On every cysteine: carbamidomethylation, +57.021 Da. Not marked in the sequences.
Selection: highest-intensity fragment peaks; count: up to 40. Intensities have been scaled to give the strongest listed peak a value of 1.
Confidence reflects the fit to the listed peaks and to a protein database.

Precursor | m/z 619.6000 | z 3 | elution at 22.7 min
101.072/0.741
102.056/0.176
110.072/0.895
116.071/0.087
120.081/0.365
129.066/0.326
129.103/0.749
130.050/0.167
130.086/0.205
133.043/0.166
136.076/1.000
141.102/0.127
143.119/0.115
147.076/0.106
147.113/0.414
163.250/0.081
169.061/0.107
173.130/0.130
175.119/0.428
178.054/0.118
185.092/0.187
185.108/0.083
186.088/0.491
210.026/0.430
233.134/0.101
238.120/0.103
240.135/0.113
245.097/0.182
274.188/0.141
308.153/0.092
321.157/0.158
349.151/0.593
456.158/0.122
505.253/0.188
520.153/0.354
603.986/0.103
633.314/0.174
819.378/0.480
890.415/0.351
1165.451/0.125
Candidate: YGQVPM(ox)CDAGEQCAVR
Confidence: 90%
Precursor mass error: +7.0 ppm
Explained intensity: 45%
Cleavages seen: 7 of 15
From protein: Cocaine- and amphetamine-regulated transcript protein (CARTPT, Q16568)
Neutral mass: 1855.778 Da
Peak identities: imm(Q) = 101.072; imm(E) = 102.056; imm(C(cam)) = 133.043; imm(Y) = 136.076; y1 = 175.119; y2 = 274.188; a3 = 321.157; b3 = 349.151; y4 = 505.253; internal PM(ox)CD = 520.153; y5 = 633.314; y7 = 819.378; y8 = 890.415

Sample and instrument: The sample analysed here came from Homo sapiens. Experimental condition: material: ejaculated spermatozoa. enzyme=trypsin. Fragmentation type: HCD.